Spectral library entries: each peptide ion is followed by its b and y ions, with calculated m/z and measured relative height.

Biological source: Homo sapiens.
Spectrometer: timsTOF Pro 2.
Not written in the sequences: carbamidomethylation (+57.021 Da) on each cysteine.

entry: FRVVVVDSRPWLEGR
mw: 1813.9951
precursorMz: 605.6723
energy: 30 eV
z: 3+
mass_to_charge: [232.140, 361.183, 379.203, 403.245, 457.254, 474.267, 500.770, 502.314, 529.809, 601.382, 607.817, 700.450, 706.886, 727.917, 756.420, 757.399, 815.477, 902.509]
RelativeIntensity: [9, 5, 14, 9, 17, 3, 100, 3, 5, 7, 7, 3, 8, 10, 7, 22, 10, 9]
assignment: ["y2", "y3", "y6++", "b3", "y7++", "y4", "y8++", "b4", "b9++", "b5", "y10++", "b6", "y12++", "b12++", "y13++", "y6", "b7", "b8"]

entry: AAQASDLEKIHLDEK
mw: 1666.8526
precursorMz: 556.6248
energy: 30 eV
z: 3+
mass_to_charge: [271.140, 276.155, 342.177, 391.182, 441.756, 504.266, 506.277, 544.236, 562.819, 582.804, 620.333, 641.325, 663.849, 696.859, 699.367, 754.409, 763.396, 798.915, 882.504, 1011.547, 1124.631, 1239.658, 1326.690, 1397.727]
RelativeIntensity: [19, 55, 11, 12, 19, 46, 14, 5, 48, 24, 23, 71, 100, 39, 25, 31, 36, 32, 17, 13, 10, 41, 33, 20]
assignment: ["b3", "y2", "b4", "y3", "y7++", "y4", "y8++", "b6", "y9++", "b11++", "y10++", "y5", "y11++", "b13++", "y12++", "y6", "y13++", "y14++", "y7", "y8", "y9", "y10", "y11", "y12"]

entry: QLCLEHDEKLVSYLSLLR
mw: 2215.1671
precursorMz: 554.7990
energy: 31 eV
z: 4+
mass_to_charge: [288.203, 401.287, 488.319, 601.403, 644.307, 764.466, 851.499, 950.567]
RelativeIntensity: [78, 60, 100, 44, 53, 10, 11, 10]
assignment: ["y2", "y3", "y4", "y5", "b5", "y6", "y7", "y8"]

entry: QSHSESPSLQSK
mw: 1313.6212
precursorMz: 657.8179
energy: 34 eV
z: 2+
mass_to_charge: [353.157, 362.203, 440.189, 659.372, 746.404, 840.348, 875.447, 953.432, 962.479]
RelativeIntensity: [53, 40, 100, 67, 75, 84, 13, 15, 61]
assignment: ["b3", "y3", "b4", "y6", "y7", "b8", "y8", "b9", "y9"]

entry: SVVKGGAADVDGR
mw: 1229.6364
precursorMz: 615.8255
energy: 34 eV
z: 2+
mass_to_charge: [232.140, 286.176, 446.236, 471.293, 561.263, 632.300, 703.337, 760.358, 785.415, 817.380, 945.475, 999.511, 1044.543, 1056.532]
RelativeIntensity: [100, 48, 27, 33, 28, 62, 38, 15, 13, 80, 66, 68, 44, 41]
assignment: ["y2", "b3", "y4", "b5", "y5", "y6", "y7", "y8", "b9", "y9", "y10", "b11", "y11", "b12"]

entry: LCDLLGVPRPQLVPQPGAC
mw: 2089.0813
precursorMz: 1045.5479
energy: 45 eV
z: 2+
mass_to_charge: [307.107, 389.149, 404.160, 502.233, 532.218, 615.317, 629.271, 672.339, 728.340, 771.407, 1024.561, 1066.535, 1319.689, 1362.756, 1461.825, 1475.779, 1588.863, 1686.936]
RelativeIntensity: [23, 11, 100, 18, 6, 11, 86, 8, 14, 31, 17, 13, 18, 19, 23, 12, 5, 13]
assignment: ["y3", "b3", "y4", "b4", "y5", "b5", "y6", "b6", "y7", "b7", "b9", "y10", "y12", "b12", "b13", "y14", "y15", "b15"]

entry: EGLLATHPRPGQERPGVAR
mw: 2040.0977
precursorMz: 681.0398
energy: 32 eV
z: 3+
mass_to_charge: [300.155, 328.204, 402.246, 484.277, 499.299, 533.791, 585.324, 611.842, 660.368, 722.383, 728.898, 771.910, 779.422, 814.940, 871.482]
RelativeIntensity: [57, 36, 37, 12, 36, 31, 50, 70, 14, 14, 49, 38, 72, 100, 43]
assignment: ["b3", "y6++", "y4", "b5", "y5", "y10++", "b6", "y11++", "y12++", "b7", "y13++", "b14++", "y14++", "y15++", "y16++"]

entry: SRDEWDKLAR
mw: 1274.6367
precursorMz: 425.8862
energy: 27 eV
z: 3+
mass_to_charge: [246.156, 359.167, 359.240, 487.335, 488.210, 602.362, 674.289, 788.441, 789.316]
RelativeIntensity: [90, 64, 11, 94, 100, 48, 59, 37, 44]
assignment: ["y2", "b3", "y3", "y4", "b4", "y5", "b5", "y6", "b6"]

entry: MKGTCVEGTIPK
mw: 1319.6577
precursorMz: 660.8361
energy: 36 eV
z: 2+
mass_to_charge: [244.166, 317.164, 515.319, 644.361, 743.430, 806.354, 964.423, 1061.530, 1077.507]
RelativeIntensity: [21, 23, 62, 81, 25, 83, 23, 100, 58]
assignment: ["y2", "b3", "y5", "y6", "y7", "b7", "b9", "y10", "b10"]

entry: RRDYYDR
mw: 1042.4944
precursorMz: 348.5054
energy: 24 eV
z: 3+
mass_to_charge: [214.622, 290.146, 428.236, 435.199, 444.204, 453.209, 591.300, 616.273, 731.299]
RelativeIntensity: [48, 100, 37, 66, 59, 70, 34, 29, 9]
assignment: ["b3++", "y2", "b3", "b6++", "y6++", "y3", "b4", "y4", "y5"]

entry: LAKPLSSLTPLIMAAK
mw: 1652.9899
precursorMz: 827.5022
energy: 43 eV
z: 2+
mass_to_charge: [289.187, 410.276, 420.228, 523.360, 533.312, 610.392, 697.424, 743.448, 844.496, 911.556, 957.580, 1008.609, 1044.612, 1121.693, 1131.644, 1234.777, 1244.728, 1341.781]
RelativeIntensity: [10, 42, 44, 35, 71, 52, 19, 53, 100, 47, 21, 29, 38, 57, 24, 25, 36, 44]
assignment: ["y3", "b4", "y4", "b5", "y5", "b6", "b7", "y7", "y8", "b9", "y9", "b10", "y10", "b11", "y11", "b12", "y12", "y13"]